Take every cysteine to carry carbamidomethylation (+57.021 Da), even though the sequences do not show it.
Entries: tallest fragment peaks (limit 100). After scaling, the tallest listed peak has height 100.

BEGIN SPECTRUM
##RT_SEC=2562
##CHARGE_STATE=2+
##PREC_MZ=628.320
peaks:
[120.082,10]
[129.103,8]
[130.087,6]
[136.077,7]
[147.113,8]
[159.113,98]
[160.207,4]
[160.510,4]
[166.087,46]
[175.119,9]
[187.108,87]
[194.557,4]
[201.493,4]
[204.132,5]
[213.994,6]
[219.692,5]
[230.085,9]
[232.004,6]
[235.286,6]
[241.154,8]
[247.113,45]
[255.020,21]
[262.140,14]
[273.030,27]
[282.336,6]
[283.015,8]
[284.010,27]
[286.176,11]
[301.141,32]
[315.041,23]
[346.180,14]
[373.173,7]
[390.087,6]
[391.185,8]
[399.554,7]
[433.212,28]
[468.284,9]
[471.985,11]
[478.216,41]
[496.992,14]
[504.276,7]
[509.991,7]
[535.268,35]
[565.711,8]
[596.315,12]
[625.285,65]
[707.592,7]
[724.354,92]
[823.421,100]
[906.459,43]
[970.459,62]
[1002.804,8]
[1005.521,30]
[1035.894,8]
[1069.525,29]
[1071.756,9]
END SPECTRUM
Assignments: immonium F at 120.082 | y1-H2O at 129.103 | y1-NH3 at 130.087 | y1 at 147.113 | a2 at 159.113 | b2 at 187.108 | internal-VM(ox) at 247.113 | y2 at 262.140 | b3 at 286.176 | internal-VVM(ox) at 346.180 | y3-H2O at 373.173 | y3 at 391.185 | b4 at 433.212 | b5-CH4SO at 468.284 | y4 at 478.216 | y9^2+ at 535.268 | p-CH4SO^2+ at 596.315 | y5 at 625.285 | y6 at 724.354 | y7 at 823.421 | y8-CH4SO at 906.459 | y8 at 970.459 | y9 at 1069.525
Call: SVVM(ox)VVFSEDK (99%)
Modifications: oxidation on M4
Bonds covered: 9 of 10
Source protein: Grainyhead-like protein 2 homolog (GRHL2, Q6ISB3)
Position in protein: 298-308
Species: Homo sapiens
Order not fixed by the main ion series: S1-V2

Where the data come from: Origin (species): Homo sapiens. Proteins were cut into peptides with trypsin. Fragmentation mode: HCD.